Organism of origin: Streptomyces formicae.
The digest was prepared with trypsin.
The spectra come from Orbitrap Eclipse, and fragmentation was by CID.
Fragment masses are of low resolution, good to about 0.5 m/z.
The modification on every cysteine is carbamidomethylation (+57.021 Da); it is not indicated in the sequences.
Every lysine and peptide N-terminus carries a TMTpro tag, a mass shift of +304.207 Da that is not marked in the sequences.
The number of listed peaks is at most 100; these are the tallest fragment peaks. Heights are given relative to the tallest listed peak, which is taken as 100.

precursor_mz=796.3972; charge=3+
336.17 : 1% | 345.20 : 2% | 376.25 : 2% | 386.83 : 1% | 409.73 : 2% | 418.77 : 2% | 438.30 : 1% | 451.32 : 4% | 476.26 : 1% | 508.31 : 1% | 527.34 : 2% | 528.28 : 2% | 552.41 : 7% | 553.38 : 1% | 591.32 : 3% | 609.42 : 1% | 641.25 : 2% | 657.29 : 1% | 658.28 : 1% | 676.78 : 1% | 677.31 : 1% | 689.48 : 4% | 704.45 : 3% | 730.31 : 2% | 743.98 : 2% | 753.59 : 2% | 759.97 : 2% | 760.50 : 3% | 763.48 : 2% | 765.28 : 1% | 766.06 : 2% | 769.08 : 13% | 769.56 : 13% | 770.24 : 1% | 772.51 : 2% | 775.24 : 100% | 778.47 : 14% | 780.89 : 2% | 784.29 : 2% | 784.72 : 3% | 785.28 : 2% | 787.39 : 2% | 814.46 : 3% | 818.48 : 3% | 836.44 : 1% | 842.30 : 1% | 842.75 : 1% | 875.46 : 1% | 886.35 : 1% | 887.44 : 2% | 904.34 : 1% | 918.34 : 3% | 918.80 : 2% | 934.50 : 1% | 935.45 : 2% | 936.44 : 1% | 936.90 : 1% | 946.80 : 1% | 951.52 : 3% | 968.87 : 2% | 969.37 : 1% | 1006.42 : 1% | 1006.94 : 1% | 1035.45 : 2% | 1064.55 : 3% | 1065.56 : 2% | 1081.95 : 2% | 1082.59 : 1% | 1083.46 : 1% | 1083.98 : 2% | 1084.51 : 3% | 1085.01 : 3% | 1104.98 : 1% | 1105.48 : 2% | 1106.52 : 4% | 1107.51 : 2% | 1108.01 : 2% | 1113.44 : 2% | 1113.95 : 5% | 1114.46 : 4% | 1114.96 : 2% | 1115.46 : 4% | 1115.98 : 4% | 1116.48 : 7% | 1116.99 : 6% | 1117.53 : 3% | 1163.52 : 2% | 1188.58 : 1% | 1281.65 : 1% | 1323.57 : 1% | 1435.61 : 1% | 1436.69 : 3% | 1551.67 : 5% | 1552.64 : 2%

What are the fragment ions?
418.77 (y4++) | 451.32 (y1+) | 552.41 (y2+) | 553.38 (y2+ 13C) | 591.32 (b3+) | 689.48 (y3+) | 704.45 (b4+) | 918.34 (b14++) | 951.52 (y5+) | 968.87 (b15++) | 1064.55 (y6+) | 1106.52 (b8+) | 1107.51 (b8+ 13C) | 1436.69 (b11+)

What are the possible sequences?
ASQINGCAGCIDM(ox)HTK - high